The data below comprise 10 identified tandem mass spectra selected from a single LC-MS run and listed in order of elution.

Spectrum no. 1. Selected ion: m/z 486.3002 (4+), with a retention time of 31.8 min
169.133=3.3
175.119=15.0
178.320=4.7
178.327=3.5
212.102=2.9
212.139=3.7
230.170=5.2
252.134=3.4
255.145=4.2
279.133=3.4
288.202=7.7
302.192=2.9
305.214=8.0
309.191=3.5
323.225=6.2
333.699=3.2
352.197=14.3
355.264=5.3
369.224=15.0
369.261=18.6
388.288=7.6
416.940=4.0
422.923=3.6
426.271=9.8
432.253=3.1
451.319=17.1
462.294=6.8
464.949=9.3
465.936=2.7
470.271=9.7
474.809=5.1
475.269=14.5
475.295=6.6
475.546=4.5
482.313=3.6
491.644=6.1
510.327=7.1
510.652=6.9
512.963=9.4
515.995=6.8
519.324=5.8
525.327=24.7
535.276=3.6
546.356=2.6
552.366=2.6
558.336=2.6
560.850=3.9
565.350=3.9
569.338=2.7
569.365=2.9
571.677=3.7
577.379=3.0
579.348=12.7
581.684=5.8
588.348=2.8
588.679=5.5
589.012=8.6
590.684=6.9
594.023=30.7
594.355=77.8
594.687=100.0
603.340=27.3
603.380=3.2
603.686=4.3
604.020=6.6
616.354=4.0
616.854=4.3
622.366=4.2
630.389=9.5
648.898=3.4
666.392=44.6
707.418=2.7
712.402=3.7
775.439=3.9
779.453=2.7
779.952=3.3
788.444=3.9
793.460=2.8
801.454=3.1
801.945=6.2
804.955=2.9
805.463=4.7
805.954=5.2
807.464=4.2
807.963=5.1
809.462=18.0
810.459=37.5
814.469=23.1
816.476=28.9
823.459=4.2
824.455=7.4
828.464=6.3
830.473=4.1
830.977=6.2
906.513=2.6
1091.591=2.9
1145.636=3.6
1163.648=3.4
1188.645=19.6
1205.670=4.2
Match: (tmtpro)-K(tmtpro)PNATRPVTPPR
Assignment confidence: very strong
Mods: a TMTpro tag on the N-terminus and a TMTpro tag on K1
Backbone bonds with an ion: 9 of 11
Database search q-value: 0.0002
Marked peaks:
y1	175.12
y2-NH3	255.15
cleaved tag	305.21
y6 2+	333.70
y3-NH3	352.20
y3	369.22
b1 2+	369.26
b6 3+	426.27
y4	470.27
b3 2+	474.81
b8 3+	491.64
b4 2+	510.33
b9 3+	525.33
b5 2+	560.85
y5	569.34
y11 2+	603.34
b6-NH3 2+	630.39
y6	666.39
y7-NH3	805.46
y8-NH3	906.51
y10-NH3	1091.59
y11-NH3	1188.65
y11	1205.67

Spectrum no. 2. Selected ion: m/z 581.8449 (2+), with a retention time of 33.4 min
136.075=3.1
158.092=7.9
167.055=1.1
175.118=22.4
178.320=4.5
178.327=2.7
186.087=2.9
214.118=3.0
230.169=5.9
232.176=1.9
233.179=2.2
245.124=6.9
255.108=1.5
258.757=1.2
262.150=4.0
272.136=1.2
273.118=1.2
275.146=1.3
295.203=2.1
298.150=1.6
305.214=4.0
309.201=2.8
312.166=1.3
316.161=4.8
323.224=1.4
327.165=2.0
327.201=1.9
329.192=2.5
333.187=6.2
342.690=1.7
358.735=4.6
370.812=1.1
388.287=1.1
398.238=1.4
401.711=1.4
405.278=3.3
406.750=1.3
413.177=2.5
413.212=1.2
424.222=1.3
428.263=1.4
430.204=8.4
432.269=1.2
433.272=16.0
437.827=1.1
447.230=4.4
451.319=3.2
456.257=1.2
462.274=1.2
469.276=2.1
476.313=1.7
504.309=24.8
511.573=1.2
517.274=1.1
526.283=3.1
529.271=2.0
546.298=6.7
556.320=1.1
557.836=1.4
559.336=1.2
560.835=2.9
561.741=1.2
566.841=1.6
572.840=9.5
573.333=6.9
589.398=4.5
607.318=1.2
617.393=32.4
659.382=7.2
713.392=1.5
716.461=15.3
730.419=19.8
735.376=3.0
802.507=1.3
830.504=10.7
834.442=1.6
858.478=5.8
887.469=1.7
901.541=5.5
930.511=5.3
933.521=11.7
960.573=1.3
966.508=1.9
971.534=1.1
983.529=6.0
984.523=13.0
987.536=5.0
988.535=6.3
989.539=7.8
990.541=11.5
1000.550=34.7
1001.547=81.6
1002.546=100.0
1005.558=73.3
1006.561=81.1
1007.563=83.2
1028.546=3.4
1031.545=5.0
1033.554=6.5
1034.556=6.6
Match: (tmtpro)-QAIVNASR
Assignment confidence: very strong
Mods: a TMTpro tag on the N-terminus
Backbone bonds with an ion: 7 of 7
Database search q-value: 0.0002
Marked peaks:
y1-NH3	158.09
y1	175.12
y2-NH3	245.12
internal-NAS-H2O	255.11
y2	262.15
internal-NAS	273.12
cleaved tag	305.21
y3-NH3	316.16
internal-IVN	327.20
y3	333.19
internal-AIVN	398.24
a1	405.28
y4-NH3	430.20
b1	433.27
y4	447.23
a2	476.31
b2	504.31
y5-NH3	529.27
y5	546.30
parent-H2O 2+	572.84
parent-NH3 2+	573.33
a3	589.40
b3	617.39
y6	659.38
y7-NH3	713.39
b4	716.46
y7	730.42
a5	802.51
b5	830.50
b6	901.54

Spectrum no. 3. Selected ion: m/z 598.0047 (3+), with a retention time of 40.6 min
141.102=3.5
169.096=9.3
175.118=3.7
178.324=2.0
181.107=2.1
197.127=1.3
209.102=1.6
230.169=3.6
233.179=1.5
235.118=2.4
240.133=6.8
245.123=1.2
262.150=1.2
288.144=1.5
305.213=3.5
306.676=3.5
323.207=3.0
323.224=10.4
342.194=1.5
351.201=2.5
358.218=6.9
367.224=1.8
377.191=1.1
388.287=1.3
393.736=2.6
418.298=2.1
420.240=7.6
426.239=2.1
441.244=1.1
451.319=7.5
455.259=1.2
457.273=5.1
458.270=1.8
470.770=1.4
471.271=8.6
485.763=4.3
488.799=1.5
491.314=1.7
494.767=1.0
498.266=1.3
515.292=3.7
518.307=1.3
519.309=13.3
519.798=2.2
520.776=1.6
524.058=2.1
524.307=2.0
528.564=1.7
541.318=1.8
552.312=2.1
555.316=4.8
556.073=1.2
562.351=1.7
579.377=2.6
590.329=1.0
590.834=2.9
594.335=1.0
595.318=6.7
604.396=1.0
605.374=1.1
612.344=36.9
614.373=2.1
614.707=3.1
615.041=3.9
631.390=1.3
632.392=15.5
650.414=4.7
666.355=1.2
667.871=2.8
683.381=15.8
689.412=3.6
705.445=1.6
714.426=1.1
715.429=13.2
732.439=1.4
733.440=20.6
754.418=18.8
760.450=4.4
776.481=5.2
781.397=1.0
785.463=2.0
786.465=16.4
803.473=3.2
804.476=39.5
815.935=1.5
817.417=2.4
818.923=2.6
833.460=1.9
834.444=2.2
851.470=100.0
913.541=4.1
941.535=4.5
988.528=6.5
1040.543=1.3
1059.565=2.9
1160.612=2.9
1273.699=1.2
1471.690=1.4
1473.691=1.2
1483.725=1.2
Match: (tmtpro)-DVLTAHPAAPGPVSR
Assignment confidence: very strong
Mods: a TMTpro tag on the N-terminus
Backbone bonds with an ion: 13 of 14
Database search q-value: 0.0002
Marked peaks:
internal-PA-CO	141.10
internal-PA	169.10
y1	175.12
internal-AH-CO	181.11
internal-PV	197.13
internal-AH	209.10
internal-HP	235.12
internal-PAA	240.13
y2-NH3	245.12
y2	262.15
cleaved tag	305.21
y6 2+	306.68
y7 2+	342.19
internal-PGPV	351.20
internal-AHPA	377.19
b1	420.24
y9 2+	426.24
y4-NH3	441.24
y4	458.27
b6 2+	471.27
y10-H2O 2+	485.76
a2	491.31
y10 2+	494.77
y5-NH3	498.27
y5	515.29
b2	519.31
b7 2+	519.80
b8 2+	555.32
b9 2+	590.83
y6-H2O	594.34
y6-NH3	595.32
a3	604.40
y6	612.34
b3	632.39
y7-NH3	666.36
b11 2+	667.87
y7	683.38
a4	705.45
b4-H2O	715.43
b4	733.44
y8	754.42
a5	776.48
b5-H2O	786.47
b5	804.48
y9-H2O	833.46
y9-NH3	834.44
y9	851.47
a6	913.54
b6	941.54
y10	988.53
y11	1059.57
y12	1160.61
y13	1273.70

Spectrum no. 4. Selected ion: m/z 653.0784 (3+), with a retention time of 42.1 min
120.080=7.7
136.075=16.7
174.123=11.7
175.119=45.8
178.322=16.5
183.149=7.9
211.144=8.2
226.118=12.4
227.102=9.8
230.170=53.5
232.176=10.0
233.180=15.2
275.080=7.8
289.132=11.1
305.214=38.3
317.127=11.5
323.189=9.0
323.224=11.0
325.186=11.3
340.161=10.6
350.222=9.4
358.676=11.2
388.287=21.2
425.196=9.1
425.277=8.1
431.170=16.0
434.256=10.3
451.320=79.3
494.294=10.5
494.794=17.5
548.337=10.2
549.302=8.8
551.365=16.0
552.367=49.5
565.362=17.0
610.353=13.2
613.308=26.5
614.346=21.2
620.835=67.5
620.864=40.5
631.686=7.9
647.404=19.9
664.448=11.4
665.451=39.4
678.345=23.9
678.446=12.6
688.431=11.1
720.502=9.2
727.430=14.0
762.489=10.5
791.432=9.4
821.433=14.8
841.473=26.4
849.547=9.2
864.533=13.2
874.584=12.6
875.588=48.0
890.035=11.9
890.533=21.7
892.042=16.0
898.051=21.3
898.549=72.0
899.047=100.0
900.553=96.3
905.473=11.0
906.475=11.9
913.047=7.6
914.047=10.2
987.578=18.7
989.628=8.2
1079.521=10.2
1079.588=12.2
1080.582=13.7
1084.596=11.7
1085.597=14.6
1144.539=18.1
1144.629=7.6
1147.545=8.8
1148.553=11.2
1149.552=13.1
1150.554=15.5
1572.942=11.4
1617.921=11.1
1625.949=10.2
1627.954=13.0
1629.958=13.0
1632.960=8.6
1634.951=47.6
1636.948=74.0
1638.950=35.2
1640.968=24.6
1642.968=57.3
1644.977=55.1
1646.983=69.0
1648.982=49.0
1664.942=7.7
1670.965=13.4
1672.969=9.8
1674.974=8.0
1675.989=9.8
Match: (tmtpro)-EK(tmtpro)LEELK(tmtpro)R
Assignment confidence: strong
Mods: a TMTpro tag on the N-terminus, a TMTpro tag on K2 and a TMTpro tag on K7
Backbone bonds with an ion: 4 of 7
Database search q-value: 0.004
Marked peaks:
y1	175.12
cleaved tag	305.21
y4 2+	425.28
b1	434.26
parent-NH3 3+	647.40
y3	720.50
y7 2+	762.49
y4	849.55

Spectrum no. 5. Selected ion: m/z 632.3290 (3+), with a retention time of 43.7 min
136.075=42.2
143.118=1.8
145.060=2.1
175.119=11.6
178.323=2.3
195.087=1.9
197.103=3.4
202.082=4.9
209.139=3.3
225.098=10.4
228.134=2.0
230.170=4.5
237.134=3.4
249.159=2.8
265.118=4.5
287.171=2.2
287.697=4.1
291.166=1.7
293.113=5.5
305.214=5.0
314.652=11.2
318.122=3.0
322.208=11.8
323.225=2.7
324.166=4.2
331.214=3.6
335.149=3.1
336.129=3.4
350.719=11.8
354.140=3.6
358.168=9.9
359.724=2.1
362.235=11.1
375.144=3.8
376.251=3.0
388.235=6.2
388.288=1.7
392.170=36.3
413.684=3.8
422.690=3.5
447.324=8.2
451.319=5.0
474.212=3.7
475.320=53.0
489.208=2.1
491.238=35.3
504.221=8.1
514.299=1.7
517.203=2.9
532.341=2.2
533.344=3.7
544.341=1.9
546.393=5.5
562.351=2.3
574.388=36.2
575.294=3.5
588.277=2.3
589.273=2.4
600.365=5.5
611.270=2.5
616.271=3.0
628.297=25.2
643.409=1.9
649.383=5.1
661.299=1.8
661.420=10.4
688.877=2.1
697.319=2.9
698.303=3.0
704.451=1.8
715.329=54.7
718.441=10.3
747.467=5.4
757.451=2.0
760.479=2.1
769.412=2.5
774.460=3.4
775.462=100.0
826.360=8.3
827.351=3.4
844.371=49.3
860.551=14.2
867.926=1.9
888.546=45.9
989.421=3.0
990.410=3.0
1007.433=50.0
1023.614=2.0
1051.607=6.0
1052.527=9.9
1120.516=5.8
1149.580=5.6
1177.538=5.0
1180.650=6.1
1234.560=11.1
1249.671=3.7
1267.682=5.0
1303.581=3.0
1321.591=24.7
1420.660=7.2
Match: (tmtpro)-GLVSGGLYESHVGC(cam)R
Assignment confidence: strong
Mods: a TMTpro tag on the N-terminus and carbamidomethylation on C14
Backbone bonds with an ion: 14 of 14
Marked peaks:
imm Y	136.08
internal-SG	145.06
y1	175.12
internal-SH-CO	197.10
internal-SGG	202.08
internal-HV-CO	209.14
internal-SH	225.10
internal-GGL	228.13
internal-HV	237.13
internal-YE-CO	265.12
internal-YE	293.11
cleaved tag	305.21
y5 2+	314.65
y2-NH3	318.12
internal-SHV	324.17
y2	335.15
internal-ESH-H2O	336.13
internal-ESH	354.14
y6 2+	358.17
b1	362.24
y3-NH3	375.14
y3	392.17
y7-H2O 2+	413.68
y7 2+	422.69
a2	447.32
y4-NH3	474.21
b2	475.32
y4	491.24
y8 2+	504.22
internal-YESH	517.20
a3	546.39
b3	574.39
y10 2+	589.27
y5-NH3	611.27
y5	628.30
b4-H2O	643.41
y12 2+	661.30
b4	661.42
y6-H2O	697.32
y6-NH3	698.30
y6	715.33
b5	718.44
a6	747.47
b6-H2O	757.45
b6	775.46
y7-H2O	826.36
y7-NH3	827.35
y7	844.37
a7	860.55
b7	888.55
y8-H2O	989.42
y8-NH3	990.41
y8	1007.43
a8	1023.61
b8	1051.61
y9	1120.52
y10	1177.54
b9	1180.65
y11	1234.56
b10-H2O	1249.67
b10	1267.68
y12-H2O	1303.58
y12	1321.59
y13	1420.66

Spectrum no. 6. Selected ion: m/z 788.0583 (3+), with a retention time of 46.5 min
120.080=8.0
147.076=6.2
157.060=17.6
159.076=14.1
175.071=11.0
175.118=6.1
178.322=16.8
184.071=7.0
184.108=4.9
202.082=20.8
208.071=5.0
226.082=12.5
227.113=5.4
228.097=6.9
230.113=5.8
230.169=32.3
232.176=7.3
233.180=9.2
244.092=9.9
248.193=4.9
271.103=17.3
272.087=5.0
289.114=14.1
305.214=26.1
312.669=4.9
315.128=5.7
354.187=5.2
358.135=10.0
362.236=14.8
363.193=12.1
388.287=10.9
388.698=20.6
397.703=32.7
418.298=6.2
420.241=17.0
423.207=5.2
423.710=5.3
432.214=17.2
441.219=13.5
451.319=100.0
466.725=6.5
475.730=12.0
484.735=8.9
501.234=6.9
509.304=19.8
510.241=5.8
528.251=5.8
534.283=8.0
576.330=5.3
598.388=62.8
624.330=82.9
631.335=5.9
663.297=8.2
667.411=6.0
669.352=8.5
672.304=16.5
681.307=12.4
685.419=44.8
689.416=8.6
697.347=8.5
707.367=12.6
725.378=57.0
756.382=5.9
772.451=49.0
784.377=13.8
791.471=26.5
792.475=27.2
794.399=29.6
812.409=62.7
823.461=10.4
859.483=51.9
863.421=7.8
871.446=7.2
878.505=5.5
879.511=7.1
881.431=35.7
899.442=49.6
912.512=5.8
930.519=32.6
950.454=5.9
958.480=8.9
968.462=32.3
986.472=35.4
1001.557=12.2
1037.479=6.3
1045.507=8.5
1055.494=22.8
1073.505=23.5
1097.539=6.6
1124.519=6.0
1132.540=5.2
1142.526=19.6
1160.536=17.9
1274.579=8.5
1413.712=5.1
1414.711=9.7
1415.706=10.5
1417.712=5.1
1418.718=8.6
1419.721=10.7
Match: (tmtpro)-GFDTSSSSSNSAASSSFK(tmtpro)
Assignment confidence: very strong
Mods: a TMTpro tag on the N-terminus and a TMTpro tag on K18
Backbone bonds with an ion: 17 of 17
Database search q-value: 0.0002
Marked peaks:
imm F	120.08
internal-SS-CO	147.08
internal-SS-H2O	157.06
internal-SA	159.08
internal-SS	175.07
internal-SN-H2O	184.07
internal-SN	202.08
internal-SAA	230.11
internal-SSN-H2O	271.10
internal-SSN	289.11
cleaved tag	305.21
b1	362.24
y1	451.32
b2	509.30
y2	598.39
b3	624.33
y3-H2O	667.41
y3	685.42
b4-H2O	707.37
b4	725.38
y4	772.45
b5-H2O	794.40
b5	812.41
y5	859.48
a6	871.45
b6-H2O	881.43
b6	899.44
y6-H2O	912.51
y6	930.52
a7	958.48
b7-H2O	968.46
b7	986.47
y7	1001.56
a8	1045.51
b8-H2O	1055.49
b8	1073.51
a9	1132.54
b9-H2O	1142.53
b9	1160.54
b10	1274.58

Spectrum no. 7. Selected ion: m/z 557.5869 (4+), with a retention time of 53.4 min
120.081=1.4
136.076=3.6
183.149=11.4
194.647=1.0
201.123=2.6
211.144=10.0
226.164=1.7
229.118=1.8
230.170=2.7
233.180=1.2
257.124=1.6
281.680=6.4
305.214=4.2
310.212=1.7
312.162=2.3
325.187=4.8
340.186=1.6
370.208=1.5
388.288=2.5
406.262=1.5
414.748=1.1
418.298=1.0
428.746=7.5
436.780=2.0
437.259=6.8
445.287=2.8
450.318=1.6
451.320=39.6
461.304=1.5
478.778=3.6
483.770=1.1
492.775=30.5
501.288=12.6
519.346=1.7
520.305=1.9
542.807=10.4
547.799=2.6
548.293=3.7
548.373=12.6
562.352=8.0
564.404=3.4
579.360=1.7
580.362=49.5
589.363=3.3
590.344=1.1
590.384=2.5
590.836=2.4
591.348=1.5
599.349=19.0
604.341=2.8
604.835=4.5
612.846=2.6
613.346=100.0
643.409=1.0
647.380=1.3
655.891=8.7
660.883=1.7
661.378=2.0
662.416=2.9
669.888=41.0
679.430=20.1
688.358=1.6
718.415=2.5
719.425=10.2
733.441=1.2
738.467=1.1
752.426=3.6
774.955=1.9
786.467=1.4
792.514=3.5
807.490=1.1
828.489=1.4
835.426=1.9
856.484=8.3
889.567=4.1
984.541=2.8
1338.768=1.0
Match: (tmtpro)-TLAEHQQLIPLVEK(tmtpro)
Assignment confidence: very strong
Mods: a TMTpro tag on the N-terminus and a TMTpro tag on K14
Backbone bonds with an ion: 12 of 13
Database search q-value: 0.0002
Marked peaks:
internal-IP-CO	183.15
internal-VE-CO	201.12
internal-IP	211.14
y1 2+	226.16
internal-VE	229.12
internal-QQ	257.12
y2-H2O 2+	281.68
cleaved tag	305.21
internal-PLV	310.21
internal-QQL	370.21
b1	406.26
b5 2+	428.75
y5 2+	445.29
y1	451.32
b6-H2O 2+	483.77
b6 2+	492.78
b2	519.35
b7-H2O 2+	547.80
b7-NH3 2+	548.29
y2-H2O	562.35
y2	580.36
b3	590.38
b8-H2O 2+	604.34
b8-NH3 2+	604.84
b8 2+	613.35
b9-H2O 2+	660.88
b9-NH3 2+	661.38
b9 2+	669.89
y3	679.43
b10 2+	718.42
b4	719.43
b11 2+	774.96
y4	792.51
a5	828.49
b5	856.48
y5	889.57
b6	984.54
b9	1338.77

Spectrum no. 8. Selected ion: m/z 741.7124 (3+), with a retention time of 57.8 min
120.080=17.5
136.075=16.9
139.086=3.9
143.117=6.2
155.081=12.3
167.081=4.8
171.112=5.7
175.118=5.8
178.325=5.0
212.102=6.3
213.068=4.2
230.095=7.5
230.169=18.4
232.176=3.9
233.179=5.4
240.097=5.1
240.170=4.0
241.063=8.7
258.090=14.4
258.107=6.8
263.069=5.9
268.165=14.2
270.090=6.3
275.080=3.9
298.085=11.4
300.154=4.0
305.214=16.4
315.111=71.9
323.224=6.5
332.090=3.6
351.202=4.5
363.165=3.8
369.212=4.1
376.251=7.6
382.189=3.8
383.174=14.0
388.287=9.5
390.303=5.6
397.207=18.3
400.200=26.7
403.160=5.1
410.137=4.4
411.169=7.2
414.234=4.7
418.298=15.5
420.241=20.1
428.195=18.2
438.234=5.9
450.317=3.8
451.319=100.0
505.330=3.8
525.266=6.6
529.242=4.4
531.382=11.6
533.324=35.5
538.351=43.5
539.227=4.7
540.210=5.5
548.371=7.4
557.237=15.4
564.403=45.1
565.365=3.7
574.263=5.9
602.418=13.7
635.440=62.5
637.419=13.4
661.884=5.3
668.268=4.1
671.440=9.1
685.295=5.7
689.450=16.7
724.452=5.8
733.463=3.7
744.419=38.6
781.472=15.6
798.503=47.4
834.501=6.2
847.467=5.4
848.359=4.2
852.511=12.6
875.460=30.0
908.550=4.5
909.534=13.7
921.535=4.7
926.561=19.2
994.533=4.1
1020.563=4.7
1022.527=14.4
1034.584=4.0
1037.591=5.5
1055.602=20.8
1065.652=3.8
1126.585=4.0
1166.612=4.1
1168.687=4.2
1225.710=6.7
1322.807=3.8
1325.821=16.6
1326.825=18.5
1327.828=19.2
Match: (tmtpro)-DIPNMFM(ox)DSAGSVSK(tmtpro)
Assignment confidence: very strong
Mods: a TMTpro tag on the N-terminus, oxidation on M7 and a TMTpro tag on K15
Backbone bonds with an ion: 11 of 14
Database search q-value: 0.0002
Marked peaks:
imm F	120.08
cleaved tag	305.21
internal-FM(ox)D	410.14
b1	420.24
y1	451.32
a2	505.33
b2	533.32
y2	538.35
y3	637.42
y4	724.45
b4	744.42
y5	781.47
y6-H2O	834.50
a5	847.47
y6	852.51
b5	875.46
y7-H2O	921.54
a6	994.53
b6	1022.53

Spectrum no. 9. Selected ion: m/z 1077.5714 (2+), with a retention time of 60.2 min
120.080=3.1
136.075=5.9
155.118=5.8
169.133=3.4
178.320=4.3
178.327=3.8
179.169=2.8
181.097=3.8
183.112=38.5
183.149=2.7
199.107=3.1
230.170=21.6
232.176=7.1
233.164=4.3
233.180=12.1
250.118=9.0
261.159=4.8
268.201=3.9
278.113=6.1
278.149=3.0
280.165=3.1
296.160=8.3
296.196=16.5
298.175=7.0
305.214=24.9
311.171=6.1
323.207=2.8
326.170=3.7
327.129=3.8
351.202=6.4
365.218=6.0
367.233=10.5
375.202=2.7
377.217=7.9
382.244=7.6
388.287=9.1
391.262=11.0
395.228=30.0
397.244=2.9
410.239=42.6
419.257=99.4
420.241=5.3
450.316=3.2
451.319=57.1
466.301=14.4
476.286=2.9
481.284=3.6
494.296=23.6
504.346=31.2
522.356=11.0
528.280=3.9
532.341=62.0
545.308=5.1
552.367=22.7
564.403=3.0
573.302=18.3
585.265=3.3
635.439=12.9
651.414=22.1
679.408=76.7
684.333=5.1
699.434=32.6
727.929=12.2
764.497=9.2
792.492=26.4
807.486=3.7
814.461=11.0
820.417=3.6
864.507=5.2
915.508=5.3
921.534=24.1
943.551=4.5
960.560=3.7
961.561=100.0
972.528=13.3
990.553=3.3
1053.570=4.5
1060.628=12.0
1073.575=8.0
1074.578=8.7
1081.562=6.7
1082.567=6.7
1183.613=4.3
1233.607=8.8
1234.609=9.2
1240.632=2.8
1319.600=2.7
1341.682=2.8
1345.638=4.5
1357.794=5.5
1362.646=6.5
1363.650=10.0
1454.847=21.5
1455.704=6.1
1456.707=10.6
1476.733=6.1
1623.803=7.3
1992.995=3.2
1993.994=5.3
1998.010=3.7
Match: (tmtpro)-NIFIEC(cam)TGTDFTK(tmtpro)
Assignment confidence: very strong
Mods: a TMTpro tag on the N-terminus, carbamidomethylation on C6 and a TMTpro tag on K13
Backbone bonds with an ion: 12 of 12
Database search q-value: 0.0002
Marked peaks:
imm F	120.08
internal-IF-CO	233.16
internal-IF	261.16
cleaved tag	305.21
a1	391.26
b1	419.26
y1	451.32
a2	504.35
b2	532.34
y2	552.37
a3	651.41
b3	679.41
y3	699.43
a4	764.50
b4	792.49
y4	814.46
y5	915.51
b5	921.53
y6	972.53
a6	1053.57
y7	1073.58
y7 isotope	1074.58
b6	1081.56
b6 isotope	1082.57
y8	1233.61
y8 isotope	1234.61
y9	1362.65
y9 isotope	1363.65
b10	1455.70
b10 isotope	1456.71

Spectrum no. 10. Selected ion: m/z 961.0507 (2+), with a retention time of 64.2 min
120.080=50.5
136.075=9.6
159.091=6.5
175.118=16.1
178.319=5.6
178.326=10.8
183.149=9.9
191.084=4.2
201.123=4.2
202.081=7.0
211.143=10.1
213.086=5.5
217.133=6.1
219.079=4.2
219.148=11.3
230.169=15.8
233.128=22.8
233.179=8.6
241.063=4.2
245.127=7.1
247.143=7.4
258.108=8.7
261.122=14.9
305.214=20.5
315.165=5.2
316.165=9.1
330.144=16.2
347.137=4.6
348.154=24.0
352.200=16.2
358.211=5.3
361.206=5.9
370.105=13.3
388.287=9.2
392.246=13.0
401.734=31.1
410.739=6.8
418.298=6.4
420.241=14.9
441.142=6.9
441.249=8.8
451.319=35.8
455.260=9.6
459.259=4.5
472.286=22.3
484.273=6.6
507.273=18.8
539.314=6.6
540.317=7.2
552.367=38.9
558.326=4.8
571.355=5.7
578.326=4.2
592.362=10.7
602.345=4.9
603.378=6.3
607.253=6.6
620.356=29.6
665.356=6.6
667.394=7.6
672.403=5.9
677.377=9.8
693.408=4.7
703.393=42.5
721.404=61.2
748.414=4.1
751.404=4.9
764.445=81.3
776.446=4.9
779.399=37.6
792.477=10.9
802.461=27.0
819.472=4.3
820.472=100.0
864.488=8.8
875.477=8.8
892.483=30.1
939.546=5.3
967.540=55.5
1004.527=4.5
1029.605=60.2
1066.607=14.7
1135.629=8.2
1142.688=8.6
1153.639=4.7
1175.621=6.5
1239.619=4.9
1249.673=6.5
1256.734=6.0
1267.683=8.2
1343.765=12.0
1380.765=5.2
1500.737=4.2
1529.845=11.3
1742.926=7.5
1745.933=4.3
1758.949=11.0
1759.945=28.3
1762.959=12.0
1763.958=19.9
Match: (tmtpro)-SWSNIPFITVPLSR
Assignment confidence: strong
Mods: a TMTpro tag on the N-terminus
Backbone bonds with an ion: 9 of 13
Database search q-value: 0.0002
Marked peaks:
imm F	120.08
imm W	159.09
y1	175.12
y2-NH3	245.13
cleaved tag	305.21
internal-SNI	315.17
y3-NH3	358.21
b1	392.25
y4-NH3	455.26
internal-PFIT	459.26
y4	472.29
internal-PFITV	558.33
y5	571.36
b2	578.33
y11-NH3 2+	620.36
b3	665.36
y6	672.40
a4	751.40
b4	779.40
a5	864.49
b5	892.48
y9	1029.61
y10	1142.69
y11	1256.73
y12	1343.77
y13	1529.85

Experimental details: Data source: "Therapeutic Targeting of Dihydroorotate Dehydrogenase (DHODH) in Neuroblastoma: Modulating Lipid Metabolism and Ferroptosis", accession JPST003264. Derived from Homo sapiens. The sample: strain: SK-N-BE(2)C; material: cells; medium: DMEM with 10% fetal bovine serum; mixed conditions: Regorafenib vs DMSO vehicle, DHODH shRNA knockdown vs LacZ control; fraction: fraction 7. Digestion enzyme: trypsin. The spectra come from Orbitrap Fusion Lumos, and fragmentation was by HCD.